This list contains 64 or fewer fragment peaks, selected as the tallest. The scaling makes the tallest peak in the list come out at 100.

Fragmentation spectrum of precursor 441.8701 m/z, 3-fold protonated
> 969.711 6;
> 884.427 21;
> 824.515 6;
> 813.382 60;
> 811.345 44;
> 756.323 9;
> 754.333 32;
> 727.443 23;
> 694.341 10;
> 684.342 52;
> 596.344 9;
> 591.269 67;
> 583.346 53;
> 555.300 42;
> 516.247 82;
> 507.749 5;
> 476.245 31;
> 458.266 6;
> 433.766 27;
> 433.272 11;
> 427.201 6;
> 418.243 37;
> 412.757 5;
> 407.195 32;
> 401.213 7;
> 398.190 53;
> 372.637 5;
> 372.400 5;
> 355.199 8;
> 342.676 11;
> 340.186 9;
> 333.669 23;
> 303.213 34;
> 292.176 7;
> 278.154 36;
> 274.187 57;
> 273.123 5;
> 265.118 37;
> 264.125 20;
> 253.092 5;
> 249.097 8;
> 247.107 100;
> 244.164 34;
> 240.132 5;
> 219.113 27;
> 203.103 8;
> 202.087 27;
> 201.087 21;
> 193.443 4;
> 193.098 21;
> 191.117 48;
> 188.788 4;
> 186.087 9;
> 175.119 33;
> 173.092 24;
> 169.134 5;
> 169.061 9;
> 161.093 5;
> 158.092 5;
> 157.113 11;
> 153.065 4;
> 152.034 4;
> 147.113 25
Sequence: EYFAEEHDRK (99%)
PTMs: none
Formula: C58H82N16O20
Precursor mass error: -0.5 ppm
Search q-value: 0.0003
Interpreted peaks: 516.247 = y8++, 813.382 = y6+, 398.190 = y6-H2O++, 684.342 = y5+, 555.300 = y4+, 418.243 = y3+, 265.118 = a2+, 278.154 = y4++, 303.213 = y2+, 407.195 = y6++, 147.113 = y1+, 333.669 = y5-H2O++, 884.427 = y7+, 342.676 = y5++, 401.213 = y3-NH3+

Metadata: In terms of species, the sample is from Arabidopsis thaliana. Proteolysis: trypsin.